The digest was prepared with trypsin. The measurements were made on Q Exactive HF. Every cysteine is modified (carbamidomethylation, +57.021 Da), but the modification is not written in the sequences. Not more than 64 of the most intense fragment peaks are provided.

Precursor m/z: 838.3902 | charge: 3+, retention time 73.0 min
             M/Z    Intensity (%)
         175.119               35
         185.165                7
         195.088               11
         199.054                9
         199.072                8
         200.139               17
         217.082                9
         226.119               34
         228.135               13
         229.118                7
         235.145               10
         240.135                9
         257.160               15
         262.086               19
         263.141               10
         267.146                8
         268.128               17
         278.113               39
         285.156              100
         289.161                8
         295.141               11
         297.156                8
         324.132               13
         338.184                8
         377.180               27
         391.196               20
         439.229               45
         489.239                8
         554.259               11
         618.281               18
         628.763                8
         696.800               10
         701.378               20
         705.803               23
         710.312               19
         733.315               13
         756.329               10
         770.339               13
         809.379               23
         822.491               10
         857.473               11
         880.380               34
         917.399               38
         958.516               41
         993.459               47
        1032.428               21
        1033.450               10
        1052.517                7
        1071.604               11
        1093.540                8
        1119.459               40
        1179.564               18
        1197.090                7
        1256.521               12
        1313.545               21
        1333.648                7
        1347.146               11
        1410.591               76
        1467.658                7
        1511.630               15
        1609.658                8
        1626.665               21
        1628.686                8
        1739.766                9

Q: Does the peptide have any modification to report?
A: Modifications to report: none.

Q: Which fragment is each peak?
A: y_1+ (175.12) | y_2+ (338.18) | y_3+ (439.23) | y_4+ (554.26) | y_6+ (770.34) | y_7+ (917.40) | y_8+ (1032.43) | y_9+ (1119.46) | y_10+ (1256.52) | y_10++ (628.76) | y_11+ (1313.55) | y_12+ (1410.59) | y_12++ (705.80) | y_13+ (1511.63) | y_13++ (756.33) | y_14+ (1626.67) | y_15+ (1739.77) | b_3+ (285.16) | y_12-H2O++ (696.80) | y_14-NH3+ (1609.66) | b_3-H2O+ (267.15) | b_3-NH3+ (268.13) | a_3+ (257.16) | int GH (195.09) | int DT-H2O (199.07) | int NL-CO (200.14) | int DT (217.08) | int NL (228.14) | int LD (229.12) | int VY-CO (235.15) | int VY (263.14) | int YN (278.11) | int VYN (377.18) | int YNL (391.20)

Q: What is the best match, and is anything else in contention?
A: NGIVYNLLDTPGHSDFSEDTYR (0.99)

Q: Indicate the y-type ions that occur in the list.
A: y1, y2, y3, y4, y6, y7, y8, y9, y10, y11, y12, y13, y14 and y15.